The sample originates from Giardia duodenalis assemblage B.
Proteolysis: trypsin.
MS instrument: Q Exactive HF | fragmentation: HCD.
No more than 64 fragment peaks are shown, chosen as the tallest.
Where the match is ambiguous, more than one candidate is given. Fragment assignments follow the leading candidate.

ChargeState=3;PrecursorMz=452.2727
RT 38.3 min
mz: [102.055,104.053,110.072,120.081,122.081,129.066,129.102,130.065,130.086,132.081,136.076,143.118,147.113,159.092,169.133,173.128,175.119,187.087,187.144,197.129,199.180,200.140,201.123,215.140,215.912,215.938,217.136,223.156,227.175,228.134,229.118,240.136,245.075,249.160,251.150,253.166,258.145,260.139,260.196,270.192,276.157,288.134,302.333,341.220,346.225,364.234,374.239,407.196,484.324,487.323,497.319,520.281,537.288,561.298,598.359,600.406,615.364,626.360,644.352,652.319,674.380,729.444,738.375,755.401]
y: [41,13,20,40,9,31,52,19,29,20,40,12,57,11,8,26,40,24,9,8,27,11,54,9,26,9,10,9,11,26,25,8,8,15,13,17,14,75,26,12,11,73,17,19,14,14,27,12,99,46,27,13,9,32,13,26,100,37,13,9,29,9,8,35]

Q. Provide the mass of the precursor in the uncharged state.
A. The value is 1353.796 Da, the product of (m/z − 1.00728) and 3.

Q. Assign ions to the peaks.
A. 102.055 is imm(E), 129.102 is y_1-H2O, 130.086 is y_1-NH3, 147.113 is y_1, 249.160 is b_4++, 253.166 is b_2-NH3, 260.196 is y_2, 270.192 is b_2, 341.220 is int IIN, 374.239 is y_3, 487.323 is y_4, 497.319 is b_4, 600.406 is y_5, 626.360 is b_5, 729.444 is y_6, 738.375 is b_6-NH3, 755.401 is b_6

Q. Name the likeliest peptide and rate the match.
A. LRLNEEIINLK (99%)